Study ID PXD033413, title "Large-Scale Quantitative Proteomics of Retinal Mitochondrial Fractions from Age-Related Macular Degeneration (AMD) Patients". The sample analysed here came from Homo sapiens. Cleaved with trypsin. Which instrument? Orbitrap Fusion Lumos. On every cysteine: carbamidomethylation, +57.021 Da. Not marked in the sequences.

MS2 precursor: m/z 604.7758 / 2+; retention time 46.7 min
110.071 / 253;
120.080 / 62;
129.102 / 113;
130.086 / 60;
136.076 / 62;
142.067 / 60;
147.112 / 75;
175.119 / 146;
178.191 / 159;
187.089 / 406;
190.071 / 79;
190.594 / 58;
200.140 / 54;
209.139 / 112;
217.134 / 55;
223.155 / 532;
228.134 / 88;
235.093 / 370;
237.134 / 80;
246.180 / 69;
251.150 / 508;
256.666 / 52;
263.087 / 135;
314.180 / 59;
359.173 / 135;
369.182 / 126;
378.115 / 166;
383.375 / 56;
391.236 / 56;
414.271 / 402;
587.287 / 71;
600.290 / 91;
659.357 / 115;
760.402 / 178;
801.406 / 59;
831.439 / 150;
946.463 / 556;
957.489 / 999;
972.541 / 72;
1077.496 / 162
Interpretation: MMDATNMPAVK 0.99
Mods: none | Error: -2.4 ppm | Share of listed intensity explained: 36% | Cleavages seen: 8 of 10 | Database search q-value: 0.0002 | Organism: Homo sapiens | Observed mass: 1207.537 Da | Specificity: one end was not made by the enzyme | Order not shown by the fragments: N6-M7, P8-A9
Peaks accounted for:
* 129.102 = y_1-18
* 130.086 = y_1-17
* 147.112 = y_1
* 235.093 = a_2
* 246.180 = y_2
* 263.087 = b_2
* 378.115 = b_3
* 414.271 = y_4
* 659.357 = y_6
* 760.402 = y_7
* 831.439 = y_8
* 946.463 = y_9
* 1077.496 = y_10